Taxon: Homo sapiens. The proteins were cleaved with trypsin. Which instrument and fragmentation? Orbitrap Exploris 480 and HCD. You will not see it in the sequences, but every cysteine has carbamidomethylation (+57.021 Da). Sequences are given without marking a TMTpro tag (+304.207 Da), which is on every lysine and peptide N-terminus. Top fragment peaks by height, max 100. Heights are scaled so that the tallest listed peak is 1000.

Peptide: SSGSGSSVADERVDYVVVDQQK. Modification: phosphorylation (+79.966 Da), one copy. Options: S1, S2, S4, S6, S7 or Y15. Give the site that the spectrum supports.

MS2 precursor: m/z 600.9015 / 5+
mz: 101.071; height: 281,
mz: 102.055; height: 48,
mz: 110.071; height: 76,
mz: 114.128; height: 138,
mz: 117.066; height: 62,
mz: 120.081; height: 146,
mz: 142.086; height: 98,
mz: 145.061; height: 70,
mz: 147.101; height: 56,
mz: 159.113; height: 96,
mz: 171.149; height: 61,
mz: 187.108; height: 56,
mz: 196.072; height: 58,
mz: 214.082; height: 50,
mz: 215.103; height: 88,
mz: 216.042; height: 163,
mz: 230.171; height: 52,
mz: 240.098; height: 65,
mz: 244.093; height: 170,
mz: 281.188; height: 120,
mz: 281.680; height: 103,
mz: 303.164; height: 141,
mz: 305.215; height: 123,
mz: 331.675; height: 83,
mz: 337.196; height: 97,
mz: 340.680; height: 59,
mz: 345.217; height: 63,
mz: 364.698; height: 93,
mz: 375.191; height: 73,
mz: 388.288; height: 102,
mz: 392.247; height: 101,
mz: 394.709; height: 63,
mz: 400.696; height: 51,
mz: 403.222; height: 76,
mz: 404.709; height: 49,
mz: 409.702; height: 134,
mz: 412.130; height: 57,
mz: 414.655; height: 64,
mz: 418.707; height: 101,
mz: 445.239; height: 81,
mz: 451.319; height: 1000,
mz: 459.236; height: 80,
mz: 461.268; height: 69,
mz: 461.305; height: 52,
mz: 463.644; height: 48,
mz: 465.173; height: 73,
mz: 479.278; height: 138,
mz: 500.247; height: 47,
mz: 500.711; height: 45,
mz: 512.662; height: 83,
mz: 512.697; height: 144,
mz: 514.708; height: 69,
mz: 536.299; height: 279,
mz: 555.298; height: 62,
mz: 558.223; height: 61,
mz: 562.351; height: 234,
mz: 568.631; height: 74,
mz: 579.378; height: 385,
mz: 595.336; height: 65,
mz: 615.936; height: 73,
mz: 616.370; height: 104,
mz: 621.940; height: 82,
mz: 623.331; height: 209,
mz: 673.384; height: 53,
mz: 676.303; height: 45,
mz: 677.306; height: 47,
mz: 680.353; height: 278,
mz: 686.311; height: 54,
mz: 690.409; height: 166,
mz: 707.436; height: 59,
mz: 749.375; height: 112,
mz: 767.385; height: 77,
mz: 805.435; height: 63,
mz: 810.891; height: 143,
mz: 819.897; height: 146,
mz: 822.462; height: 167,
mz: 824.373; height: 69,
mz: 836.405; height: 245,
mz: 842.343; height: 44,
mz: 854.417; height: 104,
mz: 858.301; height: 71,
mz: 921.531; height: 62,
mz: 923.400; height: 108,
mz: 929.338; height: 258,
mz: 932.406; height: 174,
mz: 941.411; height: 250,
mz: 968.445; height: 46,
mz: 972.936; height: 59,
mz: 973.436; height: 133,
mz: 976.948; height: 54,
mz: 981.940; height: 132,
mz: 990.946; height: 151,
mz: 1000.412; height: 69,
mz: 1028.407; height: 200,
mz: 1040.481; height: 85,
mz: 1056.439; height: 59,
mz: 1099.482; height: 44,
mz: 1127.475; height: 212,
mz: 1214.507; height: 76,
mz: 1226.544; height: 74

It is Y15, and not S7, that fits b14²⁺ at 819.897 and b7 at 854.417. Agreement with b6 at 767.385, b14²⁺ at 819.897 and b7 at 854.417 is found for Y15 but not for S6. Putting the modification on Y15 matches b4 at 623.331, b5 at 680.353 and b14²⁺ at 819.897; putting it on S4 does not. The site of modification is Y15; the peptide is SSGSGSSVADERVDY(+79.97)VVVDQQK.

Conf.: probable
Annotated peaks:
101.071 → immonium Q
102.055 → immonium E
117.066 → internal SG-CO
145.061 → internal SG
159.113 → internal SV-CO
187.108 → internal SV
215.103 → internal VD
216.042 → immonium Y(ph)
244.093 → internal DQ
281.680 → y2-NH3²⁺
305.215 → tag ion
392.247 → b1
403.222 → y4-NH3²⁺
451.319 → y1
461.268 → y5²⁺
479.278 → b2
500.247 → internal DERV
536.299 → b3
562.351 → y2-NH3
579.378 → y2
595.336 → a4
623.331 → b4
680.353 → b5
690.409 → y3-NH3
707.436 → y3
749.375 → b6-H2O
767.385 → b6
805.435 → y4-NH3
810.891 → b14-H2O²⁺
819.897 → b14²⁺
822.462 → y4
836.405 → b7-H2O
854.417 → b7
921.531 → y5
932.406 → b15-H2O²⁺
941.411 → b15²⁺
981.940 → b16-H2O²⁺
990.946 → b16²⁺
1040.481 → b17²⁺